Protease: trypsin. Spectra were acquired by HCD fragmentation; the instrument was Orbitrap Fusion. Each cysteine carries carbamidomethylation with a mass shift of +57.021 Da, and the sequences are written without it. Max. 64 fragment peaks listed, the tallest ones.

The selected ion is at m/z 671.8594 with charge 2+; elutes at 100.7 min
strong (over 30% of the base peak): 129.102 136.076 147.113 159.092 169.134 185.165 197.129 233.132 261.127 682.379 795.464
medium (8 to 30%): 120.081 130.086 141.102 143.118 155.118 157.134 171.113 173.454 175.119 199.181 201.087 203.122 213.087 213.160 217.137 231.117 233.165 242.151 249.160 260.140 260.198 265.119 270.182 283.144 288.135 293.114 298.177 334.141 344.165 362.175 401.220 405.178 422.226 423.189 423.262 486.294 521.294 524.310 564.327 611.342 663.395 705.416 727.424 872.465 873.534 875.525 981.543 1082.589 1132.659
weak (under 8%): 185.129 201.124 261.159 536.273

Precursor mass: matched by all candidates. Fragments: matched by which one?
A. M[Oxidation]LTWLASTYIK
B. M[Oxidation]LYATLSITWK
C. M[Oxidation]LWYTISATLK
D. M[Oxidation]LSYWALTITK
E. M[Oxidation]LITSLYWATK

Answer: A
The b and y ions that match come to 11 for A, 3 for B, 4 for C, 3 for D and 3 for E.

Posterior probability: 99%
What each peak is:
y1: 147.113
y2: 260.198
y3: 423.262
y4: 524.310
y5: 611.342
y6: 682.379
y7: 795.464
y8: 981.543
y9: 1082.589
b2: 261.127
b3: 362.175
y1-H2O: 129.102
y1-NH3: 130.086
b2-CH4SO: 197.129
b3-CH4SO: 298.177
b3-H2O: 344.165
a2: 233.132
internal LA-CO: 157.134
internal LA: 185.129
internal TW-CO: 260.140
internal TY: 265.119
internal TW: 288.135
internal LTW: 401.220
internal ASTY: 423.189
immonium Y: 136.076
immonium W: 159.092